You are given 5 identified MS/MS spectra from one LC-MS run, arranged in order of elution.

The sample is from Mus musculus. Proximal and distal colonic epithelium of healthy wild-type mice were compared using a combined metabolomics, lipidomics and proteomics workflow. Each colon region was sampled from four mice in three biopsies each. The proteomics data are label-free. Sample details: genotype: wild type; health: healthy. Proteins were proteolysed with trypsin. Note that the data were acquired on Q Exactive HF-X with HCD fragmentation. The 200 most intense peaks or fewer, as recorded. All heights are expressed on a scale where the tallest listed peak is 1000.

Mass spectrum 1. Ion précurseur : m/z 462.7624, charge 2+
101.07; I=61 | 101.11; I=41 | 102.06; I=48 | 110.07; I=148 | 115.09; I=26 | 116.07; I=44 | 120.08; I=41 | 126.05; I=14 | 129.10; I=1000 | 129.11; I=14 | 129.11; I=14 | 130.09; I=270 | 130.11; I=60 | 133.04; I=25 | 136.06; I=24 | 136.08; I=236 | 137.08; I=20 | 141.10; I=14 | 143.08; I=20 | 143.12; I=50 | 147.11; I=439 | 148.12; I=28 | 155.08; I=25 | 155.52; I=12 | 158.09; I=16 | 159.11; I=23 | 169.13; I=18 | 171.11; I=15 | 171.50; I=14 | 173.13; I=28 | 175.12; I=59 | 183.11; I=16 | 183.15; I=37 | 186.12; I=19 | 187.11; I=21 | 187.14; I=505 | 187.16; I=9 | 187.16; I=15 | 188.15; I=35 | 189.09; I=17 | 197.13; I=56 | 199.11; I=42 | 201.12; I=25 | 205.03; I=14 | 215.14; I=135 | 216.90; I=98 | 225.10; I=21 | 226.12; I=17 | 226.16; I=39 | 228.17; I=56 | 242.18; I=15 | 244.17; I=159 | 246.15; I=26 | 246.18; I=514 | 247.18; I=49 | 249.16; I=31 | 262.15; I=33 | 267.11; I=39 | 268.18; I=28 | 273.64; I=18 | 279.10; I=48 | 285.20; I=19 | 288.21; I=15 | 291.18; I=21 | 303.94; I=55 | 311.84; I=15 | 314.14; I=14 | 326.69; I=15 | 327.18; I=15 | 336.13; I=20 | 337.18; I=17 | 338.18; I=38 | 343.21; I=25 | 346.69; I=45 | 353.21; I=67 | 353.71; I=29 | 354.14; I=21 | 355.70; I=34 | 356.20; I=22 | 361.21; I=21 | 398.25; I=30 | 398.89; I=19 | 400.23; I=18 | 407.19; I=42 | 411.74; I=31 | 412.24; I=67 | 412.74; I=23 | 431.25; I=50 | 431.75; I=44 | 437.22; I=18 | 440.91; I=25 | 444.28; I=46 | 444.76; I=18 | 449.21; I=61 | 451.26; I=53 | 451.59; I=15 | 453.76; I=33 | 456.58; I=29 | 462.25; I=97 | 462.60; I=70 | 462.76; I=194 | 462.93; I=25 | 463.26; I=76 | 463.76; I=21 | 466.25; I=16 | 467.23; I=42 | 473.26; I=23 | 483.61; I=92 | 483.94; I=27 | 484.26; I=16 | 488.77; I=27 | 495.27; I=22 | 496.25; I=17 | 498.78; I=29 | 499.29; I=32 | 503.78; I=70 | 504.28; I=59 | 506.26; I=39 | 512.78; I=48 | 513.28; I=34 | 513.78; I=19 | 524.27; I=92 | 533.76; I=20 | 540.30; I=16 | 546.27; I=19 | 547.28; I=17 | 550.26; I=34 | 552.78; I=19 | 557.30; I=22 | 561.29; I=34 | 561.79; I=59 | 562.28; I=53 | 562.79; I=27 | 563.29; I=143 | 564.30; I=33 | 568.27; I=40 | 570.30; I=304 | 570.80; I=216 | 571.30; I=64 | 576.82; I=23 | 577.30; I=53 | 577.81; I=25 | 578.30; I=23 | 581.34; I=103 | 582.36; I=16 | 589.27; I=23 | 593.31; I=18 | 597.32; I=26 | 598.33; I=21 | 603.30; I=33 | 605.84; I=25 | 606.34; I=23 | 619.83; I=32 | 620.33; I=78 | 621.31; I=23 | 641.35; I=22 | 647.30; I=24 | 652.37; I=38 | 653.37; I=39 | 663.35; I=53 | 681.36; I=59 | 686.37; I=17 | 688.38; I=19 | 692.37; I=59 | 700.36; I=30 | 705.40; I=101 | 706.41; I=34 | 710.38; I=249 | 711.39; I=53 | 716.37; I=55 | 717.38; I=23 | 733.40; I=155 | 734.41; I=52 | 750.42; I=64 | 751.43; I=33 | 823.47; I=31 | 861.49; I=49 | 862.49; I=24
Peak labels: 147.11 is y1, 244.17 is y2, 444.28 is y4, 581.34 is y5, 291.18 is y5++, 710.38 is y6, 355.70 is y6++, 823.47 is y7, 412.24 is y7++, 215.14 is b2, 568.27 is b5, 681.36 is b6, 129.10 is y1-H2O, 130.09 is y1-NH3, 226.16 is y2-H2O, 692.37 is y6-H2O, 346.69 is y6-H2O++, 197.13 is b2-H2O, 550.26 is b5-H2O, 663.35 is b6-H2O, 187.14 is a2, 653.37 is a6, 453.76 is parent-H2O++, 462.76 is parent++, 336.13 is int(EHS-H2O), 338.18 is int(HSL), 354.14 is int(EHS), 467.23 is int(LEHS), 101.11 is imm. K, 102.06 is imm. E, 110.07 is imm. H, 148.12 is y1 iso1, 188.15 is a2 iso1, 356.20 is y6++ iso1, 412.74 is y7++ iso1, 711.39 is y6 iso1
Proposed sequence: TLEHSLPK (99%)
Modified residues: none; Mass error: +2.8 ppm; Bond coverage: 7 of 7

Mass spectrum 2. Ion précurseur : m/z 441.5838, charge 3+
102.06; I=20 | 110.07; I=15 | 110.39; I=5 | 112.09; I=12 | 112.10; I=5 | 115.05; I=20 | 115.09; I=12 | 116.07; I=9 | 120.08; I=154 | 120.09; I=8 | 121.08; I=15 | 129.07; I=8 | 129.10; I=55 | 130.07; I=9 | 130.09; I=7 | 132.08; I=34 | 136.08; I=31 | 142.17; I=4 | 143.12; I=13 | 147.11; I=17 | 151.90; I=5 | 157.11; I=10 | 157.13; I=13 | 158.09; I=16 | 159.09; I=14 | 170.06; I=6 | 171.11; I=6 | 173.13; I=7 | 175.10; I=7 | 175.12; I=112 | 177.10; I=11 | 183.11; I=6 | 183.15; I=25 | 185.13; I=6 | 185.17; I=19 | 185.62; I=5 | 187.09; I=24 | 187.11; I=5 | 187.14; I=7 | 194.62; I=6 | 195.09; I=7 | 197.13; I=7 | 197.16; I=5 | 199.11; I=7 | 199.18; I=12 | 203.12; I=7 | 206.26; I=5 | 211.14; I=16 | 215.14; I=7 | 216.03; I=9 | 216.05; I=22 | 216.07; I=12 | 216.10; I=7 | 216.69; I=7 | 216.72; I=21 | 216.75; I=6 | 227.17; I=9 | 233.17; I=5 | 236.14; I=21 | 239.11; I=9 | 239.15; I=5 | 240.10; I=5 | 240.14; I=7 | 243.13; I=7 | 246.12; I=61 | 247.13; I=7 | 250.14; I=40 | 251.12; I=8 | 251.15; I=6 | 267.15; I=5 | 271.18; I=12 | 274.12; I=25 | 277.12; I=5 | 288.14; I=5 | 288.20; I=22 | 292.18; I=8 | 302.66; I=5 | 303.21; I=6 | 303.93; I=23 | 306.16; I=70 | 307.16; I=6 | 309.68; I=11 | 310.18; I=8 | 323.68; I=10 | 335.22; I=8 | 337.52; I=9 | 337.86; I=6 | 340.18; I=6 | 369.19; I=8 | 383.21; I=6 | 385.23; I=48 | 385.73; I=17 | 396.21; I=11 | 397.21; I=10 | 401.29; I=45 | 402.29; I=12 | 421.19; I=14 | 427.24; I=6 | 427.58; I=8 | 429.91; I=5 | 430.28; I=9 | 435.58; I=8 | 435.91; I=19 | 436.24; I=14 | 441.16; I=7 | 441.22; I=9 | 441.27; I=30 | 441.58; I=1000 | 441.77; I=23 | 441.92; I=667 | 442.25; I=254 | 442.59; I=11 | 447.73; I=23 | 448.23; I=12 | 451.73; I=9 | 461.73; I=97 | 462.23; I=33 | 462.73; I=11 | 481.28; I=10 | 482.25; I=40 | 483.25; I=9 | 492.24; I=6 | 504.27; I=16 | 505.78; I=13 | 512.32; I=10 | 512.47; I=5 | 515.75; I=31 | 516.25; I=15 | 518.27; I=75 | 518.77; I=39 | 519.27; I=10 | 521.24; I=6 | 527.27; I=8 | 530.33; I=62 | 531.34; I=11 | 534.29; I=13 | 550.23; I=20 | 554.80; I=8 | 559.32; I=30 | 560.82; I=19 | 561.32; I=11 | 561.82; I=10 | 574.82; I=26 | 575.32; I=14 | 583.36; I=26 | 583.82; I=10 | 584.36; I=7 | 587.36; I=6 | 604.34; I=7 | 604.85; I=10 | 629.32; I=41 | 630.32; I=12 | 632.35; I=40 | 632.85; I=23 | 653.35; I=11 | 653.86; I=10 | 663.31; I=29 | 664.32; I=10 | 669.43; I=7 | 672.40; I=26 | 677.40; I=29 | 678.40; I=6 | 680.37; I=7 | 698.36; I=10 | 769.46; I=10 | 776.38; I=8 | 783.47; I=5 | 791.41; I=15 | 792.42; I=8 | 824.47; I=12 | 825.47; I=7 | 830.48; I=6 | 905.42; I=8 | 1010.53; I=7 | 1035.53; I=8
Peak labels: 175.12 is y1, 288.20 is y2, 401.29 is y3, 530.33 is y4, 677.40 is y5, 824.47 is y6, 1010.53 is y8, 583.82 is y9++, 157.11 is b2++, 185.62 is b3++, 250.14 is b4++, 323.68 is b5++, 461.73 is b7++, 518.27 is b8++, 574.82 is b9++, 158.09 is y1-NH3, 271.18 is y2-NH3, 512.32 is y4-H2O, 482.25 is b4-NH3, 629.32 is b5-NH3, 776.38 is b6-NH3, 905.42 is b7-NH3, 435.58 is parent-H2O+++, 435.91 is parent-NH3+++, 441.58 is parent+++, 199.18 is int(LI-CO), 215.14 is int(EL-CO), 227.17 is int(LI), 243.13 is int(EL), 277.12 is int(EF), 102.06 is imm. E, 112.09 is imm. R-NH3, 120.08 is imm. F, 121.08 is imm. F iso1, 402.29 is y3 iso1, 436.24 is parent-NH3+++ iso1, 441.92 is parent+++ iso1, 442.25 is parent+++ iso2, 442.59 is parent+++ iso3, 462.23 is b7++ iso1, 462.73 is b7++ iso2, 483.25 is b4-NH3 iso1, 518.77 is b8++ iso1, 519.27 is b8++ iso2, 531.34 is y4 iso1, 575.32 is b9++ iso1, 630.32 is b5-NH3 iso1, 678.40 is y5 iso1, 825.47 is y6 iso1
Proposed sequence: RRGEFFELIR (99%)
Modified residues: none; Mass error: +3.1 ppm; Bond coverage: 9 of 9
Looks chimeric with: SWEQKLEDMR, 3+, precursor 441.21. Ions: 274.12 is b2, 306.16 is y2, 421.19 is y3, 550.23 is y4, 663.31 is y5, 791.41 is y6

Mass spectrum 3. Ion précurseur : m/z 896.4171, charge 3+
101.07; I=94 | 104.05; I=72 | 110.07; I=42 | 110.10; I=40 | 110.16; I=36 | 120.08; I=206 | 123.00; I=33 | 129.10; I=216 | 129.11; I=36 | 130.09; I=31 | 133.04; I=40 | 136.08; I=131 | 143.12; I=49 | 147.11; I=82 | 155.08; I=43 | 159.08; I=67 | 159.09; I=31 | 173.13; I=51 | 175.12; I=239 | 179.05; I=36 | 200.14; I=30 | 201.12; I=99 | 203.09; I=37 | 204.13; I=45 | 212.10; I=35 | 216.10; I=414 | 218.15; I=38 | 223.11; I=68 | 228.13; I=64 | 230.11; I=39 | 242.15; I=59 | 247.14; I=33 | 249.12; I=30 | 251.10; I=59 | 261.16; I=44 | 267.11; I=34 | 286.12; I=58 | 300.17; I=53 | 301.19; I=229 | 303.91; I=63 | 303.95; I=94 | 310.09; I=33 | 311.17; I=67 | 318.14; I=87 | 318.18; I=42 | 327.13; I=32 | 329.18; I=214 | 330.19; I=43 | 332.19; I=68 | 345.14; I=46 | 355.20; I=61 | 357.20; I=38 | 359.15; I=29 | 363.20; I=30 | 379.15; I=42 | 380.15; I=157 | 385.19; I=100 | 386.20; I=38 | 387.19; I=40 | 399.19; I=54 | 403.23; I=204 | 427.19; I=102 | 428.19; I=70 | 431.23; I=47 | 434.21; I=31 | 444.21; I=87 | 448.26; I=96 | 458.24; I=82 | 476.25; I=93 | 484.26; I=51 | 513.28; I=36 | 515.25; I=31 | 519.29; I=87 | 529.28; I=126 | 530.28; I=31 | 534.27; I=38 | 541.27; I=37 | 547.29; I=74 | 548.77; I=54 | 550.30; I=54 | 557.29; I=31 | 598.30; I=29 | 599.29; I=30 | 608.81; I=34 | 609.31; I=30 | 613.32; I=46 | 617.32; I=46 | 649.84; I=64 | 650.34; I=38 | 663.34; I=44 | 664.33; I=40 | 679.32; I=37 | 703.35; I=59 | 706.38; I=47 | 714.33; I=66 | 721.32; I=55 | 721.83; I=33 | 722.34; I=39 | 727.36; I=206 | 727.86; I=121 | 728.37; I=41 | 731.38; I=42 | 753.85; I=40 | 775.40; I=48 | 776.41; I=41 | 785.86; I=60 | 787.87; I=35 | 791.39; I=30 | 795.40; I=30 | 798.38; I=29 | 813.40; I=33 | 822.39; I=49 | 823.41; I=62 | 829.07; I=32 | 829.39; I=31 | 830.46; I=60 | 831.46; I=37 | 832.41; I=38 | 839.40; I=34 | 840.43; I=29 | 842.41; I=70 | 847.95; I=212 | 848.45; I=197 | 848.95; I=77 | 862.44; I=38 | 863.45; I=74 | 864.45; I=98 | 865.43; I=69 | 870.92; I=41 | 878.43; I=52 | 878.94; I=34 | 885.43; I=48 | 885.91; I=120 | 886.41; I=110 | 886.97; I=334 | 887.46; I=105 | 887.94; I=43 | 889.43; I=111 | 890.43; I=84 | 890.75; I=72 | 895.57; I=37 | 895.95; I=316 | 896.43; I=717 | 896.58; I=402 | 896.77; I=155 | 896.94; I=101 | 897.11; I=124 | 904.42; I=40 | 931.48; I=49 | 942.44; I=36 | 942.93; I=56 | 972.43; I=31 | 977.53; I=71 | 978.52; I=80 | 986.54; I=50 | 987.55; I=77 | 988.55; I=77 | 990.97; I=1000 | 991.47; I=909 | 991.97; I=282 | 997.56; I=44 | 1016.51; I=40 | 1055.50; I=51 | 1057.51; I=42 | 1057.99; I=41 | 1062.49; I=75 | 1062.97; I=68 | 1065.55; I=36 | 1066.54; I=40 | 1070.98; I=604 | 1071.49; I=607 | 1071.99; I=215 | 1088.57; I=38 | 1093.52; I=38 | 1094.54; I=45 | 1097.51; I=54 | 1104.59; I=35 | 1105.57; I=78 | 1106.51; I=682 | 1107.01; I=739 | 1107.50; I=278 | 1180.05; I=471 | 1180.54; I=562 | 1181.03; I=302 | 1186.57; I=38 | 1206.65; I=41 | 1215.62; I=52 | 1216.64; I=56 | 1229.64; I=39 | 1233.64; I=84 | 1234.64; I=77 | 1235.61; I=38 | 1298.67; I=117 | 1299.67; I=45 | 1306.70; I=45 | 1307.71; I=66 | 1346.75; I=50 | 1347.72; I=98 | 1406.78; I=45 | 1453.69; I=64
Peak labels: 175.12 is y1, 403.23 is y3, 617.32 is y5, 548.77 is y8++, 721.32 is y11++, 785.86 is y12++, 885.91 is y14++, 942.44 is y15++, 990.97 is y16++, 1070.98 is y17++, 1106.51 is y18++, 1180.05 is y19++, 159.08 is b2, 216.10 is b3, 329.18 is b4, 476.25 is b5, 547.29 is b6, 1062.49 is y17-NH3++, 1097.51 is y18-H2O++, 311.17 is b4-H2O, 458.24 is b5-H2O, 529.28 is b6-H2O, 301.19 is a4, 448.26 is a5, 519.29 is a6, 890.75 is parent-NH3+++, 173.13 is int(LS-CO), 201.12 is int(LS), 228.13 is int(GGL), 261.16 is int(LF), 318.18 is int(GLF), 379.15 is int(FAC(cam)), 534.27 is int(YRVD), 120.08 is imm. F, 129.11 is imm. R, 133.04 is imm. C(cam), 136.08 is imm. Y, 330.19 is b4 iso1, 530.28 is b6-H2O iso1, 721.83 is y11++ iso1, 722.34 is y11++ iso2, 886.41 is y14++ iso1, 991.47 is y16++ iso1, 991.97 is y16++ iso2, 1071.49 is y17++ iso1, 1071.99 is y17++ iso2, 1107.01 is y18++ iso1, 1180.54 is y19++ iso1, 1181.03 is y19++ iso2
Proposed sequence: TGGLFAC(cam)PLSLEETDC(cam)YRVDIDR (99%)
Modified residues: carbamidomethylation on C7 and carbamidomethylation on C16; Mass error: -2.7 ppm; Bond coverage: 14 of 22

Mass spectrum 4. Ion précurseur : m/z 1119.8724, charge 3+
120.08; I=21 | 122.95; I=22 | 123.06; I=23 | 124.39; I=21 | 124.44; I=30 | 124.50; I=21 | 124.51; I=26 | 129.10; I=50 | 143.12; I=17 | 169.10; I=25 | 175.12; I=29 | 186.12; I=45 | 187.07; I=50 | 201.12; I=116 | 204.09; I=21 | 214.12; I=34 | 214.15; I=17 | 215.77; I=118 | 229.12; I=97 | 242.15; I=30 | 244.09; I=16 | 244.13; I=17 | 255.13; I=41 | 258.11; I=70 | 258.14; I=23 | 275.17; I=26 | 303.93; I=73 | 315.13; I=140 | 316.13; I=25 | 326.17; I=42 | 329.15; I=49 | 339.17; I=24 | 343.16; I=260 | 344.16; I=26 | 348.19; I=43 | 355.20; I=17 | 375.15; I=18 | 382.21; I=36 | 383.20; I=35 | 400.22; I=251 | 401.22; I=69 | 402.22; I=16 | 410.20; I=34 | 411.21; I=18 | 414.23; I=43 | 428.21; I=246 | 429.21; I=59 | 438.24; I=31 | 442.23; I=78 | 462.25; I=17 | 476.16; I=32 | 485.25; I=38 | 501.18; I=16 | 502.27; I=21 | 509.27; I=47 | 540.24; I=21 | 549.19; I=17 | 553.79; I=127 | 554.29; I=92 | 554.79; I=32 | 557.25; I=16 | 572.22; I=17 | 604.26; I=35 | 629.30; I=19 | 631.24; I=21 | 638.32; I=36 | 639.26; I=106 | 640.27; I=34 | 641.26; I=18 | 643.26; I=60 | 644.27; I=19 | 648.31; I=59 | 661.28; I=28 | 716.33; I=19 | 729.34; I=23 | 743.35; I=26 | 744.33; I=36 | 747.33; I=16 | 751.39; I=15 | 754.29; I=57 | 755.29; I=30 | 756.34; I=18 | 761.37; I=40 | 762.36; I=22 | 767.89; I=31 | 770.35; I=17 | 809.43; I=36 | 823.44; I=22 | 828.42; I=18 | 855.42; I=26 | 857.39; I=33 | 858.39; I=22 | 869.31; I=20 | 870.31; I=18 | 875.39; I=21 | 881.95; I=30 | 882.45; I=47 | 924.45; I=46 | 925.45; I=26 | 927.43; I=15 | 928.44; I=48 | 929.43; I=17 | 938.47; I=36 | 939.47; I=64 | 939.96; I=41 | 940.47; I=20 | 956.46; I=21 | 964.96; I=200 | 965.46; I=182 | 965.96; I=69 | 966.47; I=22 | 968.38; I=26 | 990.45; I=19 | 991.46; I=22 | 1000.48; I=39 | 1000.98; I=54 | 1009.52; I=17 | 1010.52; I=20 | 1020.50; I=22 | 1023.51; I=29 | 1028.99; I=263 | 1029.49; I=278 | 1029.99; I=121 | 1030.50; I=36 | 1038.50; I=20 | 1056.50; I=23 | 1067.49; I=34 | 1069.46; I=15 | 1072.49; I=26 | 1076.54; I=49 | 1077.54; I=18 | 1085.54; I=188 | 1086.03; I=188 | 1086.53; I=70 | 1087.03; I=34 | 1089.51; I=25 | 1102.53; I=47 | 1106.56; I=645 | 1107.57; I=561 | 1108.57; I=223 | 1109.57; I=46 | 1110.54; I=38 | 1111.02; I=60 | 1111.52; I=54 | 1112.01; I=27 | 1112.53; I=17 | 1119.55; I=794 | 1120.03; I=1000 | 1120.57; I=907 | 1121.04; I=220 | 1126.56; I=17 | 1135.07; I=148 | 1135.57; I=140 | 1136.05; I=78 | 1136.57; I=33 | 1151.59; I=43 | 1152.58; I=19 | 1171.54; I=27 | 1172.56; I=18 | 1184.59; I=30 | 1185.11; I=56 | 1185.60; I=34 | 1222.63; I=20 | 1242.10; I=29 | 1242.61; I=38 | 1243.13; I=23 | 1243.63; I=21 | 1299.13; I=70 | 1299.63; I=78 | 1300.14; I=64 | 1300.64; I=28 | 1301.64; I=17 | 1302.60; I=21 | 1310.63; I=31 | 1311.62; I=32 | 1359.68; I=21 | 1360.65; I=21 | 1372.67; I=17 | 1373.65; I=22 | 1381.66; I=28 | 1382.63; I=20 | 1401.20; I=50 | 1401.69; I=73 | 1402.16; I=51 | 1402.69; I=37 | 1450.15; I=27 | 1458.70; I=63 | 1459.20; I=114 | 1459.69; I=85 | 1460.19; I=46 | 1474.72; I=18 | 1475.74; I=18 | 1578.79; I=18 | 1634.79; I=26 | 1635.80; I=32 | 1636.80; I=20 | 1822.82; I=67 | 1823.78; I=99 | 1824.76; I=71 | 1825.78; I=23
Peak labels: 348.19 is y4, 485.25 is y5, 648.31 is y6, 924.45 is y8, 1023.51 is y9, 1151.59 is y11, 1222.63 is y12, 1359.68 is y13, 1474.72 is y14, 964.96 is y18++, 1000.48 is y19++, 1028.99 is y20++, 1085.54 is y21++, 1135.07 is y22++, 1184.59 is y23++, 1242.10 is y24++, 1372.67 is y26++, 1401.20 is y27++, 1458.70 is y28++, 229.12 is b2, 343.16 is b3, 442.23 is b4, 557.25 is b5, 875.39 is b8, 1089.51 is b10, 1299.13 is b25++, 129.10 is y1-H2O, 186.12 is y2-H2O, 1076.54 is y10-H2O, 729.34 is y14-NH3++, 956.46 is y18-NH3++, 991.46 is y19-H2O++, 1020.50 is y20-NH3++, 1126.56 is y22-NH3++, 540.24 is b5-NH3, 743.35 is b7-H2O, 744.33 is b7-NH3, 857.39 is b8-H2O, 1171.54 is b11-NH3, 201.12 is a2, 414.23 is a4, 242.15 is int(IGA), 329.15 is int(NVD), 428.21 is int(NDVV), 120.08 is imm. F, 344.16 is b3 iso1, 429.21 is int(NDVV) iso1, 858.39 is b8-H2O iso1, 925.45 is y8 iso1, 965.46 is y18++ iso1, 965.96 is y18++ iso2, 966.47 is y18++ iso3, 1000.98 is y19++ iso1, 1029.49 is y20++ iso1, 1029.99 is y20++ iso2, 1030.50 is y20++ iso3, 1077.54 is y10-H2O iso1, 1086.03 is y21++ iso1, 1086.53 is y21++ iso2, 1087.03 is y21++ iso3, 1135.57 is y22++ iso1, 1152.58 is y11 iso1, 1242.61 is y24++ iso1, 1299.63 is b25++ iso1, 1300.14 is b25++ iso2, 1300.64 is b25++ iso3, 1459.20 is y28++ iso1, 1459.69 is y28++ iso2, 1460.19 is y28++ iso3
Proposed sequence: DLNVDGFNDVVIGAPLEDDHAGAVYIYHGSGK (99%)
Modified residues: none; Mass error: +0.1 ppm; Bond coverage: 22 of 31

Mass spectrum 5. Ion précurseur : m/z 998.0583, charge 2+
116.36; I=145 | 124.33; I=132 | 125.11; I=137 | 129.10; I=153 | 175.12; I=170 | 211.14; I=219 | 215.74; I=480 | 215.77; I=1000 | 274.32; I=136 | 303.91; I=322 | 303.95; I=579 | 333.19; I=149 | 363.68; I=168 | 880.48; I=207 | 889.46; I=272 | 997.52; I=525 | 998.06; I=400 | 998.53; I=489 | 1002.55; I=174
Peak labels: 175.12 is y1, 333.19 is y3, 889.46 is y8, 1002.55 is y9, 211.14 is b2, 880.48 is b8, 998.06 is parent++
Proposed sequence: LPLAVQEELLSLVQEASR (90%)
Modified residues: none; Mass error: -1.4 ppm; Bond coverage: 6 of 17